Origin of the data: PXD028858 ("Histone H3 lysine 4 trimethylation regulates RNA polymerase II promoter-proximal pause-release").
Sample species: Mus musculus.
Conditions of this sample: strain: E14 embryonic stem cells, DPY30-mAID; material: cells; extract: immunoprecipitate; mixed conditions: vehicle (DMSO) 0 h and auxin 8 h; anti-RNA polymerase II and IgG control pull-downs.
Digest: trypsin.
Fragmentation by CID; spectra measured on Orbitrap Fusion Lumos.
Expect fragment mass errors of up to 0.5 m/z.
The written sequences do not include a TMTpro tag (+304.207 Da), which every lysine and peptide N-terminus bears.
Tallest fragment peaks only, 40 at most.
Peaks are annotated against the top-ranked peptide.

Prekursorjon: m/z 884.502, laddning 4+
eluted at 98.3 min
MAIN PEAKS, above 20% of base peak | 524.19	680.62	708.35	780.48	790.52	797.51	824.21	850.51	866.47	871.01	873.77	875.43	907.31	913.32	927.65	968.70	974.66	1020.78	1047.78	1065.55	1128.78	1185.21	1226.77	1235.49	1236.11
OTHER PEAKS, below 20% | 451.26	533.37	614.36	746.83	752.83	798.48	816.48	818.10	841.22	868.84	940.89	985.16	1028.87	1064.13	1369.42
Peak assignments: 451.26 (y1 +K) | 614.36 (y2 +Y) | 968.70 (y6) | 1065.55 (y7 +P) | 533.37 (y7²⁺) | 708.35 (b7²⁺) | 871.01 (b10²⁺ +PEV) | 927.65 (b11²⁺ +I) | 985.16 (b12²⁺ +D) | 1020.78 (b13²⁺ +A) | 1064.13 (b14²⁺ +S) | 1128.78 (b15²⁺ +E) | 1185.21 (b16²⁺ +L) | 1235.49 (b17²⁺ +T) | 1369.42 (b20²⁺ +PAV) | 780.48 (y4-H2O) | 1226.77 (b17-H2O²⁺)
Top candidate: TFTVTEKPEVIDASELTPAVTT[Dehydrated]YK (45%) or TFTVTEKPEVIDASELTPAVT[Dehydrated]TYK (40%)